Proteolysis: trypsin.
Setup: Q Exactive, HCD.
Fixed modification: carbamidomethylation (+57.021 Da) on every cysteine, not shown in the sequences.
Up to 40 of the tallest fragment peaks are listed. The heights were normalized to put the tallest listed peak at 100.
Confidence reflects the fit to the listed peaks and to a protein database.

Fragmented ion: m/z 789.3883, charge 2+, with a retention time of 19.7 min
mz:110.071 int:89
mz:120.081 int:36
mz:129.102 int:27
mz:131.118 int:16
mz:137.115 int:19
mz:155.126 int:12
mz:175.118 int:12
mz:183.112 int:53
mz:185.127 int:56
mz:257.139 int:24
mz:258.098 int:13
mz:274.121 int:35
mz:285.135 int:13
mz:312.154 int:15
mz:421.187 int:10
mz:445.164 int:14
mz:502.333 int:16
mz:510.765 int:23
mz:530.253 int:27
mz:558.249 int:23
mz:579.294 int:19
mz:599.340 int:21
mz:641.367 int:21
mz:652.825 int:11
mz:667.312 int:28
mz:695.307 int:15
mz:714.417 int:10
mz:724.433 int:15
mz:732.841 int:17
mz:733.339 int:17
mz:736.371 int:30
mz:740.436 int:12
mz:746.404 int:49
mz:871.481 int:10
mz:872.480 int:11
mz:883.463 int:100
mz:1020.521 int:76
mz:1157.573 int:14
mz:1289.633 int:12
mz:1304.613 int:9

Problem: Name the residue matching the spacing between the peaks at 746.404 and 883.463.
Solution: A difference of 137.059 is observed; it matches histidine (H), residue mass 137.059.

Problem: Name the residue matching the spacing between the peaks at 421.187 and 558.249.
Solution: The gap equals 137.062 and corresponds to histidine (H), which has a residue mass of 137.059.

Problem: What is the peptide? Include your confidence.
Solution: ICFHHHFSVVER(+10)
Probability: 99%
Competing matches: nothing close

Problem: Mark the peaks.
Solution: 110.071 -> imm. H, 120.081 -> imm. F, 185.127 -> y1, 257.139 -> internal FH-CO, 274.121 -> b2, 285.135 -> internal FH, 421.187 -> b3, 445.164 -> internal CFH, 510.765 -> y8++, 530.253 -> a4, 558.249 -> b4, 579.294 -> y9++, 599.340 -> y5, 652.825 -> y10++, 667.312 -> a5, 695.307 -> b5, 732.841 -> y11++, 733.339 -> y11++ iso1, 746.404 -> y6, 883.463 -> y7, 1020.521 -> y8, 1157.573 -> y9